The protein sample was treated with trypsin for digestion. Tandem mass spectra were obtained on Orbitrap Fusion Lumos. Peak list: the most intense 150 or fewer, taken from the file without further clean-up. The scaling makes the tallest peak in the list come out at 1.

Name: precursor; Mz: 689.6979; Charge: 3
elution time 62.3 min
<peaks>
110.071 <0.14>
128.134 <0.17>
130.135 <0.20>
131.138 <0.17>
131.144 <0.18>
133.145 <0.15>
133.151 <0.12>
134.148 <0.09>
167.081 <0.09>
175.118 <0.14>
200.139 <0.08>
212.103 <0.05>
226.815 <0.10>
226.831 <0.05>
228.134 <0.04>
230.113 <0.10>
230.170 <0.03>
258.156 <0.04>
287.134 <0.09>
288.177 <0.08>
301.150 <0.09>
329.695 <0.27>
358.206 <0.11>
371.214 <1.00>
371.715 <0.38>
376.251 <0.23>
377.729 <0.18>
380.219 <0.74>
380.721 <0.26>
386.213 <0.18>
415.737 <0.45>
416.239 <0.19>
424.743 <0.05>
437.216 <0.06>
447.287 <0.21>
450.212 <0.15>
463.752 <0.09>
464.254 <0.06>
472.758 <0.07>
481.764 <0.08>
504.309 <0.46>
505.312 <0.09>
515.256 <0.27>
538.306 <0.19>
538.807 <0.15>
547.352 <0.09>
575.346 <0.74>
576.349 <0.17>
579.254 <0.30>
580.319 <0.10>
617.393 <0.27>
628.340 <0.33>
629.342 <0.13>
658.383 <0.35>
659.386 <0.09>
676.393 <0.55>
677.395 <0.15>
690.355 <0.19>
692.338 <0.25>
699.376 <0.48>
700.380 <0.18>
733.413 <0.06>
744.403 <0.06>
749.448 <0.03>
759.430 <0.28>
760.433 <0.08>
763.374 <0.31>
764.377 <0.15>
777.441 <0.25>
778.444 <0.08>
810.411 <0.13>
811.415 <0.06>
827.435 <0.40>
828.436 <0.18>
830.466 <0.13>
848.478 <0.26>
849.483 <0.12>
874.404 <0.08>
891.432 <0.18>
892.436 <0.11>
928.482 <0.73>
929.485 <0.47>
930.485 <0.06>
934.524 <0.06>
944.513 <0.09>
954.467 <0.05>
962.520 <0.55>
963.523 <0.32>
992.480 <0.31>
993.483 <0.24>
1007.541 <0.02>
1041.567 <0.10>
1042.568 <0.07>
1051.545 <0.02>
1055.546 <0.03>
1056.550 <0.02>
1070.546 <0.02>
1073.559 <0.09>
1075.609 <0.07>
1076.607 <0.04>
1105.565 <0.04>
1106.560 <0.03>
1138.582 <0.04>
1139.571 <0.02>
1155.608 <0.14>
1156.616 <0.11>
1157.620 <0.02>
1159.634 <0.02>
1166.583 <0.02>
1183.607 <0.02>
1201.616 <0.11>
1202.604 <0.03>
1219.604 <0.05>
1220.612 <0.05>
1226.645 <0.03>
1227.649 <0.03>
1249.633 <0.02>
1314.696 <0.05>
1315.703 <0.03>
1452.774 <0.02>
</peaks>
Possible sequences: {"(+304.21)-AAGATTANITQAIEQM(+15.99)R": 0.99}
Mods: a TMTpro tag on the N-terminus and oxidation on M16 | Precursor error: -1.6 ppm | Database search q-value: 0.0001 | Measured neutral mass: 2066.072 Da | Stretches of unproven order: Q15-M16
Peaks accounted for: 128.134 [tag reporter], 130.135 [tag reporter], 131.138 [tag reporter], 131.144 [tag reporter], 133.145 [tag reporter], 133.151 [tag reporter], 134.148 [tag reporter], 175.118 [y1], 200.139 [int NI-28], 212.103 [int TQ-18], 228.134 [int NI], 230.113 [int TQ], 258.156 [y2-64], 287.134 [int TAN], 301.150 [int TQA], 376.251 [b1], 386.213 [y3-64], 437.216 [y7-18^2], 447.287 [b2], 450.212 [y3], 504.309 [b3], 505.312 [b3 isotope], 515.256 [y4-64], 547.352 [a4], 575.346 [b4], 576.349 [b4 isotope], 579.254 [y4], 628.340 [y5-64], 629.342 [y5-64 isotope], 658.383 [b5-18], 659.386 [b5-18 isotope], 676.393 [b5], 677.395 [b5 isotope], 692.338 [y5], 699.376 [y6-64], 700.380 [y6-64 isotope], 749.448 [a6], 759.430 [b6-18], 760.433 [b6-18 isotope], 763.374 [y6], 764.377 [y6 isotope], 777.441 [b6], 778.444 [b6 isotope], 827.435 [y7-64], 828.436 [y7-64 isotope], 830.466 [b7-18], 848.478 [b7], 849.483 [b7 isotope], 874.404 [y7-17], 891.432 [y7], 892.436 [y7 isotope], 928.482 [y8-64], 929.485 [y8-64 isotope], 930.485 [y8-64 2nd isotope], 934.524 [a8], 944.513 [b8-18], 962.520 [b8], 963.523 [b8 isotope], 992.480 [y8], 993.483 [y8 isotope], 1041.567 [y9-64], 1042.568 [y9-64 isotope], 1075.609 [b9], 1076.607 [b9 isotope], 1105.565 [y9], 1106.560 [y9 isotope], 1155.608 [y10-64], 1156.616 [y10-64 isotope], 1157.620 [y10-64 2nd isotope], 1159.634 [b10-17], 1219.604 [y10], 1220.612 [y10 isotope], 1226.645 [y11-64], 1227.649 [y11-64 isotope]
Probable co-eluting peptide: (+304.21)-AAGLHLQESIAEQGALR, 3+, precursor 690.05. Ions: 617.393 [b4], 744.403 [y7], 1073.559 [y10], 1201.616 [y11], 1314.696 [y12]